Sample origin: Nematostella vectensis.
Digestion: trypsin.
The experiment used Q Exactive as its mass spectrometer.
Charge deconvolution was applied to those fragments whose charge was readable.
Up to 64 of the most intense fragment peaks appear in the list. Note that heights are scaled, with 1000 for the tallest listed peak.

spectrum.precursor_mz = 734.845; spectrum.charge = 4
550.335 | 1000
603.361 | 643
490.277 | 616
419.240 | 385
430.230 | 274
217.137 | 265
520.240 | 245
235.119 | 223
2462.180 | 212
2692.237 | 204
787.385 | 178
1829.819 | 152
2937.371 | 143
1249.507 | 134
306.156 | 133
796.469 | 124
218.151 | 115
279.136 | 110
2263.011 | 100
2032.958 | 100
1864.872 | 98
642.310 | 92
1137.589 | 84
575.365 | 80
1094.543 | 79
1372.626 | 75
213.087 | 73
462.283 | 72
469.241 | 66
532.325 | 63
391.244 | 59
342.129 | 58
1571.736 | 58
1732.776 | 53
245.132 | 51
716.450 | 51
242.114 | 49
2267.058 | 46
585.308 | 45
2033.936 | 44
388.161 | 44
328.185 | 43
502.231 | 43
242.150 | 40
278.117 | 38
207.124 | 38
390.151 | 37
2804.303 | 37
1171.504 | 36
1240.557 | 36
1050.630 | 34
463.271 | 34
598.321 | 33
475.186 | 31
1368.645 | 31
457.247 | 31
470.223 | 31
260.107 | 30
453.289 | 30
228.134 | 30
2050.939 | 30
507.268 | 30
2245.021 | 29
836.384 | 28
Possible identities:
1) MIDDPEDKKPEDWDKPQNIPDPDAK (0.90)
Mods: none
Monoisotopic mass: 2935.3546 Da
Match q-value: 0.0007
Protein's organism: Nematostella vectensis
Labelled peaks: {"217.137": "a2", "218.151": "y2", "245.132": "b2", "430.230": "y4", "475.186": "b4", "642.310": "y6", "836.384": "b21+++", "1094.543": "y10", "1864.872": "y16", "2462.180": "y21", "2692.237": "y23"}